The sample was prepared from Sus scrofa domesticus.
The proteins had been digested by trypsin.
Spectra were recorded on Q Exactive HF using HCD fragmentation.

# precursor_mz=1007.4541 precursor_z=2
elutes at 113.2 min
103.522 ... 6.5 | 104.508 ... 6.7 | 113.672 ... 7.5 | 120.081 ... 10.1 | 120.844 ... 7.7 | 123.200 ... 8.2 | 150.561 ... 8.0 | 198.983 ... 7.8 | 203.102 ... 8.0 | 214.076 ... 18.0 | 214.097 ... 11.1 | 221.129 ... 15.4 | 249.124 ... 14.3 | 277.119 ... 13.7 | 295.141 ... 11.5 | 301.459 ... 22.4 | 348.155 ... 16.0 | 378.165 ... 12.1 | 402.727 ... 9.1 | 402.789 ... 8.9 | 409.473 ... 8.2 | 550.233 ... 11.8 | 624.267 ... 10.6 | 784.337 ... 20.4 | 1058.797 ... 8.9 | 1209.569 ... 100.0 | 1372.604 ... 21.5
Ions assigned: y4 550.233; y6 +SF 784.337; y10 1209.569; y11 +Y 1372.604; b3-18 348.155; b5-18 624.267; int(TT) 203.102; int(TF-28) 221.129; int(TF) 249.124; int(FE) 277.119; int(TFE) 378.165; F immonium 120.081
Possible identities:
- YTTFEYPNTISFTC[+57.0215]NR (confidence 0.90)
Elemental formula: C90H128N22O29S
Calculated mass: 2012.8938 Da
Cleavages seen: 4 of 15
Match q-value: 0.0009
Source protein: Beta-2-glycoprotein 1 (APOH, A0A8D1VIU0)
Position in protein: 97-112
Measured neutral mass: 2012.894 Da